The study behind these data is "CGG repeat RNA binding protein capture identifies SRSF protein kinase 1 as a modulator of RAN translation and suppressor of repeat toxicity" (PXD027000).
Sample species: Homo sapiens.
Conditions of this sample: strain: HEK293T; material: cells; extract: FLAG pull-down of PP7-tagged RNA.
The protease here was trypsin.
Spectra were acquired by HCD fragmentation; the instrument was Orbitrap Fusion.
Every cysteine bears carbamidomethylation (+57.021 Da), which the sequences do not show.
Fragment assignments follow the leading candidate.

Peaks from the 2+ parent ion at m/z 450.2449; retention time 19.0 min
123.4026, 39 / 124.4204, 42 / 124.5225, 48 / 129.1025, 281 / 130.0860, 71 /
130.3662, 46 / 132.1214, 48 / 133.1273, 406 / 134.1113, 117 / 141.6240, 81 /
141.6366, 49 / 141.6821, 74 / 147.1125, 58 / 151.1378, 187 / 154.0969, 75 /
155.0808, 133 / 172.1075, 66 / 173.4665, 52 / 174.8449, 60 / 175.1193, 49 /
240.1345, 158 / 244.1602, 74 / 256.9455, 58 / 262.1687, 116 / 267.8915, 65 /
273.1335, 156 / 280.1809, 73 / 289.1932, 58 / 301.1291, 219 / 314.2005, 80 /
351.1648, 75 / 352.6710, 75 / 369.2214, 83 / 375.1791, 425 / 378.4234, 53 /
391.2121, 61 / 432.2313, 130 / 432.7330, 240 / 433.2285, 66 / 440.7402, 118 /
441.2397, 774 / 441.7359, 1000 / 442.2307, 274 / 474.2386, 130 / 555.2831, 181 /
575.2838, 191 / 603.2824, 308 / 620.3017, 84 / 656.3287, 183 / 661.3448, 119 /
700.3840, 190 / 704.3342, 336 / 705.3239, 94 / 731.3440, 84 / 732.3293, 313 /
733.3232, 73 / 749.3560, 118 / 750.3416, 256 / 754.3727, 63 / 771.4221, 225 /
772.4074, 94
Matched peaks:
| m/z | ion |
|---|---|
| 151.1378 | y1 +K(+4) |
| 280.1809 | y2 +E |
| 700.3840 | y5 +ER(+6)E |
| 771.4221 | y6 +A |
| 620.3017 | b5 |
| 749.3560 | b6 +E |
| 375.1791 | b6^2 |
| 133.1273 | y1-H2O |
| 134.1113 | y1-NH3 |
| 262.1687 | y2-H2O |
| 391.2121 | y3-H2O |
| 474.2386 | b4-NH3 |
| 603.2824 | b5-NH3 |
| 731.3440 | b6-H2O |
| 732.3293 | b6-NH3 |
| 172.1075 | a2 |
| 441.2397 | prec-H2O^2 |
| 441.7359 | prec-NH3^2 |
Proposed sequence: QAER(+6)EEK(+4)
Posterior probability: 95%
Modified residues: a heavy SILAC label on R4 and a SILAC label on K7
Chemical formula: C29[13C]6H56[2H]4N12O15
Precursor error: -0.1 ppm
Share of listed intensity explained: 49%
Cleavages seen: 4 of 6
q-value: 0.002
Protein: Small nuclear ribonucleoprotein-associated proteins B and B' (SNRPB, P14678)
Species: Homo sapiens
Measured neutral mass: 898.475 Da
Residues whose order the peaks leave open: E3-E5